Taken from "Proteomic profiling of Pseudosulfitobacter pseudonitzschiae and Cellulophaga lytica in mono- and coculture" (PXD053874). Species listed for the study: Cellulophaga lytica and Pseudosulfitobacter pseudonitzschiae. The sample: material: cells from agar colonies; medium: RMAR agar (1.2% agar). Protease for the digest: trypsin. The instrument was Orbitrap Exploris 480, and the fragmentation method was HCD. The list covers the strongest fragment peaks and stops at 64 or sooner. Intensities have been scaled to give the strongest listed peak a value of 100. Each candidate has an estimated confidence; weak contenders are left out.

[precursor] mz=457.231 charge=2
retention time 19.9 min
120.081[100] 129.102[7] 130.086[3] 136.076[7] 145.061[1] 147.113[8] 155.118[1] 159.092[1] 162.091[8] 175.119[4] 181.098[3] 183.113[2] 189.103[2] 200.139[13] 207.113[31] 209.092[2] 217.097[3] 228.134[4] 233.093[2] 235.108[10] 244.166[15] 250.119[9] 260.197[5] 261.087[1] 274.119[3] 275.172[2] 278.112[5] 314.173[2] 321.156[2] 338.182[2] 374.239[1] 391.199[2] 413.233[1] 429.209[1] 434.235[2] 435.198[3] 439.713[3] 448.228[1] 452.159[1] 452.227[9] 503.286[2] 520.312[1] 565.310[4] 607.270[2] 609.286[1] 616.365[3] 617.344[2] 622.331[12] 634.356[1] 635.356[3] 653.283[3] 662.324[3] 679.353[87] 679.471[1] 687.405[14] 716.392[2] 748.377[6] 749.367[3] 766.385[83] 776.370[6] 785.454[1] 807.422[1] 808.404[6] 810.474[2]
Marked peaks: 120.081 = imm F, 136.076 = imm Y, 145.061 = int SG, 175.119 = y1, 207.113 = a2, 217.097 = b2-H2O, 235.108 = b2, 250.119 = int NY-CO, 274.119 = b3-H2O, 278.112 = int NY, 321.156 = y2-NH3, 338.182 = y2, 391.199 = int LNY, 435.198 = y3-NH3, 448.228 = p-H2O²⁺, 452.227 = y3, 565.310 = y4, 622.331 = y5, 662.324 = y6-NH3, 679.353 = y6, 748.377 = y7-H2O, 766.385 = y7
Sequences that fit:
1. FSGGLNYR - 99%
Chemical formula: C41H60N12O12
Share of listed intensity explained: 73%
Cleavages seen: 7 of 7
Taxon: Cellulophaga lytica
Observed mass: 912.447 Da
Further peaks fit a co-eluting peptide: NIALEVQK/2 at m/z 457.77, with 147.113 = y1, 228.134 = b2, 275.172 = y2, 374.239 = y3, 503.286 = y4, 616.365 = y5, 687.405 = y6